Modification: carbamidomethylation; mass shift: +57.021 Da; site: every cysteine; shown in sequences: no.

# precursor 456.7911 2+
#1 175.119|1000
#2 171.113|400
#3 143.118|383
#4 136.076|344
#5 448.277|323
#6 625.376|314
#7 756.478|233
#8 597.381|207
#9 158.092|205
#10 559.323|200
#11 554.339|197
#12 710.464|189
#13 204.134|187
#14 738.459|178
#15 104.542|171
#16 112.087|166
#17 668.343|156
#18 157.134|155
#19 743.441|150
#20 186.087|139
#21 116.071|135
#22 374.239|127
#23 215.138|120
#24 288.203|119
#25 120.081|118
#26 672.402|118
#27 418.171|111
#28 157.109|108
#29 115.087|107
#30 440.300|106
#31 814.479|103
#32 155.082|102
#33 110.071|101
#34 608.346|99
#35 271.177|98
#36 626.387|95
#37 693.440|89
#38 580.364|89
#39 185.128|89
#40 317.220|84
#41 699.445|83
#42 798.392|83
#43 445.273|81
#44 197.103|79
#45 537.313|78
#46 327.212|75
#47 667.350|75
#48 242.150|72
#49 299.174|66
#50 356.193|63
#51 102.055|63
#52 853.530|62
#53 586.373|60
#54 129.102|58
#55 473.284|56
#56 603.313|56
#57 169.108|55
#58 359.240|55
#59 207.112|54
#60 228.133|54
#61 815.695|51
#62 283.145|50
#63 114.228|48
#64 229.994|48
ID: RGILNALR
Match probability: 99%
Mods: none; Calculated monoisotopic mass: 911.5665 Da; Matched intensity: 46%; Backbone bonds with an ion: 7 of 7; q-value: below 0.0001; Protein match: 3-oxoacyl-[acyl-carrier-protein] synthase 2 (fabF, A0ABR4RK43); Location: 279-286; Taxon: Bordetella bronchiseptica; Neutral mass: 911.568 Da; Residues the ladder does not order: none
Assignments:
- 112.09: imm(R-NH3)
- 157.11: y1-H2O
- 158.09: y1-NH3
- 175.12: y1
- 197.10: b2-NH3
- 271.18: y2-NH3
- 288.20: y2
- 299.17: int(LNA)
- 327.21: b3
- 359.24: y3
- 440.30: b4
- 448.28: prec-NH3 2+
- 473.28: y4
- 537.31: b5-NH3
- 554.34: b5
- 586.37: y5
- 597.38: a6
- 608.35: b6-NH3
- 625.38: b6
- 699.45: y6
- 710.46: a7
- 738.46: b7
- 756.48: y7
Likely interfering peptide: VAAINAGIGK (2+), giving b2 171.11, y2 204.13, b3 242.15, y3 317.22, y4 374.24, y6 559.32, y7 672.40, y8 743.44, y9 814.48

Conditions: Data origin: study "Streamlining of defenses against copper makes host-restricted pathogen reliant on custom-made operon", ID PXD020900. This one is from Bordetella bronchiseptica. Sample conditions: material: cells; medium: Stainer-Scholte medium. The digesting enzyme was trypsin. Mass spectrometer: Q Exactive.